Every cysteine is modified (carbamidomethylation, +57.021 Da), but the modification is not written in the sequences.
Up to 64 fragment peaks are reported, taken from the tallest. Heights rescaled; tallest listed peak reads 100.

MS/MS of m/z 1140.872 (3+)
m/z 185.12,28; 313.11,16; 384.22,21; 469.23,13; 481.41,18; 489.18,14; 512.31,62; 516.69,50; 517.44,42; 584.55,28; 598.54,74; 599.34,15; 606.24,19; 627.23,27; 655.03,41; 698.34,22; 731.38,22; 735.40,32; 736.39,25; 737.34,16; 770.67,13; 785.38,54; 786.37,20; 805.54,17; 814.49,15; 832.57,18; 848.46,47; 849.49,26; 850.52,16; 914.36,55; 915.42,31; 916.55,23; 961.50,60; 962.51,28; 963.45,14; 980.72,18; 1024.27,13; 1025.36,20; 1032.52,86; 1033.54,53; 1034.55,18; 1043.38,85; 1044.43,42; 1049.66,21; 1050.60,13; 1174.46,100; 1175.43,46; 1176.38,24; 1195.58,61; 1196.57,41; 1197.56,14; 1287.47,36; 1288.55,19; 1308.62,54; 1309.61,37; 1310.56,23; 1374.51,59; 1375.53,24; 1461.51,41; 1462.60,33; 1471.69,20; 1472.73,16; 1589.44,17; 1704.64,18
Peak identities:
y1 +R[+10.0083] 185.12
y2 +Q 313.11
y3 +A 384.22
y4 +Q 512.31
y5 +D 627.23
y6 +A 698.34
y7 +S 785.38
y8 +E 914.36
y9 +E 1043.38
y10 +M 1174.46
y11 +L 1287.47
y12 +S 1374.51
y13 +S 1461.51
y13(2+) 731.38
y15 +DQ 1704.64
b4 469.23
b5 +H 606.24
b6 +E 735.40
b7 +L 848.46
b8 +L 961.50
b8(2+) 481.41
b9 +A 1032.52
b9(2+) 516.69
b10 +Y 1195.58
b10(2+) 598.54
b11 +L 1308.62
b11(2+) 655.03
b12 +Y 1471.69
b17(2+) 980.72
b18(2+) +S 1024.27
y9-H2O 1025.36
y7 M+1 786.37
b7 M+1 849.49
y8 M+1 915.42
b8 M+1 962.51
b9 M+1 1033.54
y9 M+1 1044.43
y10 M+1 1175.43
b10 M+1 1196.57
y11 M+1 1288.55
b11 M+1 1309.61
y12 M+1 1375.53
y13 M+1 1462.60
b12 M+1 1472.73
ID: AFIHHELLAYLYSSADQSSLMEESADQAQR[+10.0083] (very strong, 99%)
Intensity explained: 81%
Cleavages seen: 23 of 29
Protein: Dynamin-2 (DNM2, P50570)
Location: 689-718
Order not shown by the fragments: A1-H4, S13-A15, D16-Q17

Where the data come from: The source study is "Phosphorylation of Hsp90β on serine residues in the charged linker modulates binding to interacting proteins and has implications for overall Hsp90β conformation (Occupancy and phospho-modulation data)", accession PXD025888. Organism(s): Homo sapiens. Spectra from Orbitrap Fusion. Fragment masses are of low resolution, good to about 0.5 m/z.